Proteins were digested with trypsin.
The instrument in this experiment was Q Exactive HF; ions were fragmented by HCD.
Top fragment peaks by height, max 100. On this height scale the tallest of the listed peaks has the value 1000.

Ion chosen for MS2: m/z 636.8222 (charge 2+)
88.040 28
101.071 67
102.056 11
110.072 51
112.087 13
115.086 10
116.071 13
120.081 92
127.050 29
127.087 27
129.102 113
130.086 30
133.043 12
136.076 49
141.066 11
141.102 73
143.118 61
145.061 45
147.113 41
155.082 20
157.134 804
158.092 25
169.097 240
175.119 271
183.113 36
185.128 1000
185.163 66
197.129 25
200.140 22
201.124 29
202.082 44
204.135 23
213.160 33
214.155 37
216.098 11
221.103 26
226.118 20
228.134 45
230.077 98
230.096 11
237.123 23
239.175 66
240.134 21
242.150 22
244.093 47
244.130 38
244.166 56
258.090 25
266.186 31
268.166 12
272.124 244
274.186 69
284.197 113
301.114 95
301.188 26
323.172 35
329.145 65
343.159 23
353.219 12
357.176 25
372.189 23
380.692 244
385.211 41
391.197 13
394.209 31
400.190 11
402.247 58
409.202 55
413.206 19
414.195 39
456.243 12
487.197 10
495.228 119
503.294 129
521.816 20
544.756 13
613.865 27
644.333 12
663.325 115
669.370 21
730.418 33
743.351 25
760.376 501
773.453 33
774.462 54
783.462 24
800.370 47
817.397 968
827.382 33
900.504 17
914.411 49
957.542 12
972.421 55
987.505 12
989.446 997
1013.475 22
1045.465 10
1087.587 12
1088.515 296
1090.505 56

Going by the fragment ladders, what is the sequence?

Converting the precursor at m/z 636.8222 (2+) to neutral mass gives 1271.630 Da.

y ladder from the C-terminus, baseline water + proton = 19.018:
y1 175.119: +156.101 = R
y2 274.186: +99.067 = V
y3 402.247: +128.061 = Q
y4 503.294: +101.047 = T
y5 663.325: +160.031 = C(+57.02)
y6 760.376: +97.051 = P
y7 817.397: +57.021 = G
y8 989.446: +172.049 = D(+57.02)
y9 1088.515: +99.069 = V
Last y ion to MH+: 184.12 = a gap that fits A + L/I (order open)

With a proton (1.007) as the starting point, the b ladder from the N-terminus reads:
b2 185.128: +184.121 = a gap that fits A + L/I (order open)
b3 284.197: +99.069 = V
b4 456.243: +172.046 = D(+57.02)

Combined: (184.121 Da)VD(cam)GPC(cam)TQVR. These steps give only the mass of each gap.

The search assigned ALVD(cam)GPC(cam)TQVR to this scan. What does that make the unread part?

- AL: calculated 184.121, observed 184.121
Calculated mass 1271.629 Da; observed 1271.630 Da.

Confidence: probable, 90%
Marked peaks: 175.119: y1, 274.186: y2, 402.247: y3, 503.294: y4, 663.325: y5, 760.376: y6, 380.692: y6++, 817.397: y7, 409.202: y7++, 989.446: y8, 495.228: y8++, 1088.515: y9, 544.756: y9++, 185.128: b2, 284.197: b3, 456.243: b4, 158.092: y1-NH3, 743.351: y6-NH3, 800.370: y7-NH3, 972.421: y8-NH3, 266.186: b3-H2O, 157.134: a2, 127.087: internal GP-CO, 155.082: internal GP, 185.163: internal LV-CO, 200.140: internal QV-CO, 202.082: internal D(cam)G-CO, 213.160: internal LV, 228.134: internal QV, 230.077: internal D(cam)G, 230.096: internal PC(cam)-CO, 244.130: internal VD(cam)-CO, 258.090: internal PC(cam), 272.124: internal VD(cam), 329.145: internal VD(cam)G, 385.211: internal LVD(cam), 487.197: internal PC(cam)TQ, 101.071: imm Q, 112.087: imm R-NH3, 133.043: imm C(cam)